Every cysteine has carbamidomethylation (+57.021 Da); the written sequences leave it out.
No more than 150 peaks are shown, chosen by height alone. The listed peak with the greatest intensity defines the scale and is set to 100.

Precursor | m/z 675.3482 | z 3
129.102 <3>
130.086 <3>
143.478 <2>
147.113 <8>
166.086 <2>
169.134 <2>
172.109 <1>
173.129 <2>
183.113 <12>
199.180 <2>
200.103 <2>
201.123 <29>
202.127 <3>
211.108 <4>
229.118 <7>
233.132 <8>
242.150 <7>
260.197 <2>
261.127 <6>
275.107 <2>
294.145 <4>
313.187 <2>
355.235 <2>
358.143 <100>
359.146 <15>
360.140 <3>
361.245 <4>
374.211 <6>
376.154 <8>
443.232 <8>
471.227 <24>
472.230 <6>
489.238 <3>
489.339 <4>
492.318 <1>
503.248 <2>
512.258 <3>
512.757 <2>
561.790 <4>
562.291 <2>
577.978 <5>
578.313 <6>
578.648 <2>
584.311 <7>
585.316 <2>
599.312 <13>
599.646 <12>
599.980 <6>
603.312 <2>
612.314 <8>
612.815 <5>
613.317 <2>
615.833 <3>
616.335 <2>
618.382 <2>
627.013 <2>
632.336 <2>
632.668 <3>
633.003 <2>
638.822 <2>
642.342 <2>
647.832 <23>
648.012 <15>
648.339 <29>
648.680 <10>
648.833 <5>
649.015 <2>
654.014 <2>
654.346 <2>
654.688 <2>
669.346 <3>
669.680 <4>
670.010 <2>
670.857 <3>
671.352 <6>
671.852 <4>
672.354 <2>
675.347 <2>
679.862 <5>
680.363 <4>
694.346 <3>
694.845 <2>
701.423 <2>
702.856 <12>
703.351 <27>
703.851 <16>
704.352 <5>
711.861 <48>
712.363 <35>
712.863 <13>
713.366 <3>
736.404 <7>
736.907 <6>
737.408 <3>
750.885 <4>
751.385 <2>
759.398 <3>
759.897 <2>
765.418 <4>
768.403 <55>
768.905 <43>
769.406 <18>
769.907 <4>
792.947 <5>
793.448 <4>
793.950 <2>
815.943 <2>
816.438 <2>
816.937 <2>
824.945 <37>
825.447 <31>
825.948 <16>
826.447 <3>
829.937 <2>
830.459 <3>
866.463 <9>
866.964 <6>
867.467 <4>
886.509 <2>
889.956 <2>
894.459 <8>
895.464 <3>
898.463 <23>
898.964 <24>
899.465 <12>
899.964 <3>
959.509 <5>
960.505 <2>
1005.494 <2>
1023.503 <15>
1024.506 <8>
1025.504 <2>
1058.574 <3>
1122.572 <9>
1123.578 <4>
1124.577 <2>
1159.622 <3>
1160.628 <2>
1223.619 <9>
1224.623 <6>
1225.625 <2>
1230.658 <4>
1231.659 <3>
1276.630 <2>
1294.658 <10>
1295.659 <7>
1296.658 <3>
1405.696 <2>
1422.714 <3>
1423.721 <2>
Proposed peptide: EVM[Oxidation]LLQATVEEM[Oxidation]EKTIK
Confidence: confident
Modified residues: oxidation on M3 and oxidation on M12 | Elemental formula: C86H150N20O31S2 | Monoisotopic mass: 2023.0217 Da | Intensity explained: 89% | Bonds covered: 16 of 16 | Protein's organism: Caenorhabditis elegans | Precursor neutral mass: 2023.023 Da | Order not shown by the fragments: none
Ion assignments:
* 129.10 = y1-H2O+
* 130.09 = y1-NH3+
* 147.11 = y1+
* 172.11 = internal QA-CO
* 200.10 = internal QA
* 201.12 = a2+
* 202.13 = a2+ iso1
* 211.11 = b2-H2O+
* 229.12 = b2+
* 233.13 = internal M[Oxidation]L-CO
* 242.15 = internal LQ
* 260.20 = y2+
* 261.13 = internal M[Oxidation]L
* 313.19 = internal LQA
* 355.24 = internal LLQ
* 358.14 = b3-H2O+
* 359.15 = b3-H2O+ iso1
* 361.25 = y3+
* 374.21 = y6-H2O++
* 376.15 = b3+
* 471.23 = b4-H2O+
* 472.23 = b4-H2O+ iso1
* 489.24 = b4+
* 489.34 = y4+
* 503.25 = y8-H2O++
* 512.26 = y8++
* 512.76 = y8++ iso1
* 561.79 = y9++
* 562.29 = y9++ iso1
* 584.31 = b5-H2O+
* 585.32 = b5-H2O+ iso1
* 599.31 = y15+++
* 599.65 = y15+++ iso1
* 599.98 = y15+++ iso2
* 603.31 = y10-H2O++
* 612.31 = y10++
* 612.82 = y10++ iso1
* 613.32 = y10++ iso2
* 615.83 = y11-CH4SO++
* 616.34 = y11-CH4SO++ iso1
* 618.38 = y5+
* 632.34 = y16+++
* 632.67 = y16+++ iso1
* 633.00 = y16+++ iso2
* 638.82 = y11-H2O++
* 647.83 = y11++
* 648.34 = y11++ iso1
* 654.01 = prec-CH4SO+++
* 654.35 = prec-CH4SO+++ iso1
* 669.35 = prec-H2O+++
* 669.68 = prec-H2O+++ iso1
* 670.01 = prec-H2O+++ iso2
* 675.35 = prec+++
* 679.86 = y12-CH4SO++
* 680.36 = y12-CH4SO++ iso1
* 701.42 = y6-CH4SO+
* 702.86 = y12-H2O++
* 703.35 = y12-NH3++
* 703.85 = y12-NH3++ iso1
* 704.35 = y12-NH3++ iso2
* 711.86 = y12++
* 712.36 = y12++ iso1
* 712.86 = y12++ iso2
* 713.37 = y12++ iso3
* 736.40 = y13-CH4SO++
* 736.91 = y13-CH4SO++ iso1
* 737.41 = y13-CH4SO++ iso2
* 759.40 = y13-H2O++
* 759.90 = y13-H2O++ iso1
* 765.42 = y6+
* 768.40 = y13++
* 768.91 = y13++ iso1
* 769.41 = y13++ iso2
* 769.91 = y13++ iso3
* 792.95 = y14-CH4SO++
* 793.45 = y14-CH4SO++ iso1
* 793.95 = y14-CH4SO++ iso2
* 815.94 = y14-H2O++
* 816.44 = y14-NH3++
* 816.94 = y14-NH3++ iso1
* 824.95 = y14++
* 825.45 = y14++ iso1
* 825.95 = y14++ iso2
* 826.45 = y14++ iso3
* 830.46 = y7-CH4SO+
* 866.46 = y15-CH4SO++
* 866.96 = y15-CH4SO++ iso1
* 867.47 = y15-CH4SO++ iso2
* 889.96 = y15-NH3++
* 894.46 = y7+
* 895.46 = y7+ iso1
* 898.46 = y15++
* 898.96 = y15++ iso1
* 899.47 = y15++ iso2
* 899.96 = y15++ iso3
* 959.51 = y8-CH4SO+
* 960.51 = y8-CH4SO+ iso1
* 1005.49 = y8-H2O+
* 1023.50 = y8+
* 1024.51 = y8+ iso1
* 1025.50 = y8+ iso2
* 1058.57 = y9-CH4SO+
* 1122.57 = y9+
* 1123.58 = y9+ iso1
* 1124.58 = y9+ iso2
* 1159.62 = y10-CH4SO+
* 1160.63 = y10-CH4SO+ iso1
* 1223.62 = y10+
* 1224.62 = y10+ iso1
* 1225.63 = y10+ iso2
* 1230.66 = y11-CH4SO+
* 1231.66 = y11-CH4SO+ iso1
* 1294.66 = y11+
* 1295.66 = y11+ iso1
* 1296.66 = y11+ iso2
* 1405.70 = y12-NH3+
* 1422.71 = y12+
* 1423.72 = y12+ iso1

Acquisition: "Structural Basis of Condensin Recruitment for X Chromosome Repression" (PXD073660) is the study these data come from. Species: Caenorhabditis elegans. Sample conditions: treatment: BS3 cross-linking; dose: 0.5 mM BS3; extract: in-gel trypsin digest of cross-linked bands. Enzymatic digestion was performed using trypsin. Acquired on Orbitrap Ascend.